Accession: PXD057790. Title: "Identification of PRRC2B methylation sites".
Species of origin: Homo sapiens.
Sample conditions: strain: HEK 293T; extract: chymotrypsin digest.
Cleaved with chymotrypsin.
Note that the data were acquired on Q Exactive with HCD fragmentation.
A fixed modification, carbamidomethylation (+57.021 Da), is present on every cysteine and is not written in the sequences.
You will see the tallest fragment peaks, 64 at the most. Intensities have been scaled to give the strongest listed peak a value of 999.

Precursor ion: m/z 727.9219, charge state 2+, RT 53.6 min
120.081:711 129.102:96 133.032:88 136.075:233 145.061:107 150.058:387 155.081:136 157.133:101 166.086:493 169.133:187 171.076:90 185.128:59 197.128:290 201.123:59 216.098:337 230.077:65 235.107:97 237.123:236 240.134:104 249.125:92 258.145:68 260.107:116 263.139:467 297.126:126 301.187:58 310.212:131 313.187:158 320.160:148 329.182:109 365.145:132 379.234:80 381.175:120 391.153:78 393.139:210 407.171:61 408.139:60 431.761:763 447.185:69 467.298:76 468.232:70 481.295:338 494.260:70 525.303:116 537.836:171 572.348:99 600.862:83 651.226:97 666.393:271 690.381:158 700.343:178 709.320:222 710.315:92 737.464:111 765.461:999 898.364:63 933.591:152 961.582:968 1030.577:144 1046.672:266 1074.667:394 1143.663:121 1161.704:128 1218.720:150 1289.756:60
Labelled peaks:
* 166.086 = y1
* 237.123 = y2
* 381.175 = y4
* 494.260 = y5
* 690.381 = y7
* 666.393 = b6
* 765.461 = b7
* 431.761 = b8(2+)
* 961.582 = b9
* 481.295 = b9(2+)
* 1074.667 = b10
* 537.836 = b10(2+)
* 1161.704 = b11
* 1218.720 = b12
* 1289.756 = b13
* 572.348 = b11-18(2+)
* 600.862 = b12-18(2+)
* 737.464 = a7
* 933.591 = a9
* 1046.672 = a10
* 145.061 = SG internal
* 169.133 = VP-28 internal
* 197.128 = VP internal
* 201.123 = IS internal
* 216.098 = SGA internal
* 240.134 = ISG-18 internal
* 258.145 = ISG internal
* 310.212 = PVI internal
* 329.182 = ISGA internal
* 525.303 = PVISGA internal
* 120.081 = imm F
Top hit: LVRAPEVPVISGAF 0.99
Modified residues: none; Theoretical neutral mass: 1453.8293 Da; Explained intensity: 66%; Bonds covered: 8 of 13; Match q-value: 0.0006; Taxon: Homo sapiens; Precursor neutral mass: 1453.829 Da; Residues the ladder does not order: L1-E6